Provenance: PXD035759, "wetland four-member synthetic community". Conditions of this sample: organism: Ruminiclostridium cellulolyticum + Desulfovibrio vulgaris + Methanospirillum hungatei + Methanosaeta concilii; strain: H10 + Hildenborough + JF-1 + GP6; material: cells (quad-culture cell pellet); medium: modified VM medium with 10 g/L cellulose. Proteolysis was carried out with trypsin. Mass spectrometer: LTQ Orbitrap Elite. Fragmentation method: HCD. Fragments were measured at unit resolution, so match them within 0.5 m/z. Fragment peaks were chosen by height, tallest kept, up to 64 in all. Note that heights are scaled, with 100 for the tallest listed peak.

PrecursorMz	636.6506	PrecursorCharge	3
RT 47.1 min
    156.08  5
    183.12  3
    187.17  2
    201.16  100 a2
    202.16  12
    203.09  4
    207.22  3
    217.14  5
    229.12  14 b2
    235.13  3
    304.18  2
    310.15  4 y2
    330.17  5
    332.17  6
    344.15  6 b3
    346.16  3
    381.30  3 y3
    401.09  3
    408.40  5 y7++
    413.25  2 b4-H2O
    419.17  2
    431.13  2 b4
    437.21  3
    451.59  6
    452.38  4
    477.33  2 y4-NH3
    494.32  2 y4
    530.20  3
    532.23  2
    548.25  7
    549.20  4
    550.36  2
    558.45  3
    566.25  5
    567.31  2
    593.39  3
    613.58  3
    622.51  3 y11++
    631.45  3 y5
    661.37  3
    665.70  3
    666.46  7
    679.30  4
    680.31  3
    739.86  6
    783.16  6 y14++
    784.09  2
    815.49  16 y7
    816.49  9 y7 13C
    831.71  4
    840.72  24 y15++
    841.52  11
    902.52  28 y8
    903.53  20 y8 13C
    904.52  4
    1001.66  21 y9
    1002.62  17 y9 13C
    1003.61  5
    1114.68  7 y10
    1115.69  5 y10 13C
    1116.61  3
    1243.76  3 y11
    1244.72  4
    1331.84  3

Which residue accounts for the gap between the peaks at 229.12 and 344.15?
A residue mass of 115.03, that of aspartate (D), matches the observed gap of 115.03.

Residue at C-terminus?
The residue is lysine (K).

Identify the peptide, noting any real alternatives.
DIDSFSEIVSPSHLAYK (prob. 99%)

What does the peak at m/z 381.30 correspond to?
The ion observed at m/z 381.30 is y3. It represents the last 3 residues (AYK), charge 1+.

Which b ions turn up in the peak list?
b2, b3 and b4.